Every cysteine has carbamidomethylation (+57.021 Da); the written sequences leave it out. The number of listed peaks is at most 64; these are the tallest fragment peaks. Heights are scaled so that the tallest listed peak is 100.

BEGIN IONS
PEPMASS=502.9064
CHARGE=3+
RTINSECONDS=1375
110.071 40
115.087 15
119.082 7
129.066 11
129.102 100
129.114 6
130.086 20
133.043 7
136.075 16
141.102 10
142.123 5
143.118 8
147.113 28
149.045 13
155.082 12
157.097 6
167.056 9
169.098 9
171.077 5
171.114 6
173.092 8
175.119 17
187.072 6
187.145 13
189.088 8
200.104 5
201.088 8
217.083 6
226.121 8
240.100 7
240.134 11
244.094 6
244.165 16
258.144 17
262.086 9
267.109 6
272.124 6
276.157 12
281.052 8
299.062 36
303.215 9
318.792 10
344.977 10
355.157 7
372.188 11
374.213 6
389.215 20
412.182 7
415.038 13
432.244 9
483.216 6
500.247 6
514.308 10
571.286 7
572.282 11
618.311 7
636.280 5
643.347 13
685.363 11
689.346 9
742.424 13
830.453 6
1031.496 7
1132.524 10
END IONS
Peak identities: y1 = 147.113 | y2 = 244.165 | y4 = 514.308 | y5 = 643.347 | y6 = 742.424 | y8 = 1031.496 | y9 = 1132.524 | y1-H2O = 129.102 | y1-NH3 = 130.086 | a2 = 187.145 | imm(R) = 129.114 | imm(C(cam)) = 133.043
Putative peptide: ITCTCEVENRPK
ID confidence: near certain
Modifications: only the fixed ones
Formula: C60H103N19O22S2
Monoisotopic mass: 1505.6966 Da
Precursor error: +0.5 ppm
Bonds covered: 7 of 11
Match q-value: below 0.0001
Protein: N-chimaerin (CHN1, A0A5F9DCJ1)
Residues the ladder does not order: I1-C3, C5-E6, N9-R10

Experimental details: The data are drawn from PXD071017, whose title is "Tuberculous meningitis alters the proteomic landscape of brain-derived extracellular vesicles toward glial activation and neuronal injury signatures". Sampled organism(s): Oryctolagus cuniculus. Conditions of this sample: material: brain-derived extracellular vesicles. Proteolysis was carried out with trypsin. Instrument: Orbitrap Exploris 240.